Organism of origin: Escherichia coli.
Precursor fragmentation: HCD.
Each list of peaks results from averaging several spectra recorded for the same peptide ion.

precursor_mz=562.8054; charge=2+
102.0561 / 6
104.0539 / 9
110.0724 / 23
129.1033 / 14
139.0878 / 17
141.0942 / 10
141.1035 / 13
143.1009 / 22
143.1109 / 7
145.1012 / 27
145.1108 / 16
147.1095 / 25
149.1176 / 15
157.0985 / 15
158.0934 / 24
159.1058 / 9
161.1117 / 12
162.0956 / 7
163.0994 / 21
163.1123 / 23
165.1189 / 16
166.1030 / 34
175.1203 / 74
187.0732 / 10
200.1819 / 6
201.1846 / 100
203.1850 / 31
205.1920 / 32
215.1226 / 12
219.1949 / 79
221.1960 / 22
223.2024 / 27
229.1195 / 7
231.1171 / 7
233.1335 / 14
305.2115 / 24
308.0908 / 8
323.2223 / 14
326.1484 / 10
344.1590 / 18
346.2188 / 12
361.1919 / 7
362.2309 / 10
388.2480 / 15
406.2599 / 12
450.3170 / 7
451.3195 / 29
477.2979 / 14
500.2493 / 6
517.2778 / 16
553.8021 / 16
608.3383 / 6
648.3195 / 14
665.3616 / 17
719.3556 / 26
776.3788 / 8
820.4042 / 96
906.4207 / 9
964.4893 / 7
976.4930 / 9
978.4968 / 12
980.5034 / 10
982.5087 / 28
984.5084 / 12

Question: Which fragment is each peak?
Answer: imm E = 102.0561, imm M = 104.0539, y1-17 = 158.0934, y1 = 175.1203, whole tag = 305.2115, y3-17 = 344.1590, y3 = 361.1919, b1 = 406.2599, b2 = 477.2979, y5-17 = 500.2493, y5 = 517.2778, prec-18^2+ = 553.8021, b3 = 608.3383, y6 = 648.3195, b4 = 665.3616, y7 = 719.3556

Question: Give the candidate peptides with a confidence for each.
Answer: (itraq8)-TAMGVGER
Match confidence: 99%

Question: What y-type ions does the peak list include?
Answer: y1, y3, y5, y6 and y7.

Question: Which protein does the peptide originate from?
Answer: Leucine--tRNA ligase (leuS, P07813), residues 404 to 411.

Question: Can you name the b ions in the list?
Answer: b1, b2, b3 and b4.

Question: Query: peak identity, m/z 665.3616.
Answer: That peak, m/z 665.3616, is b4: the first 4 residues (TAMG), charge 1+.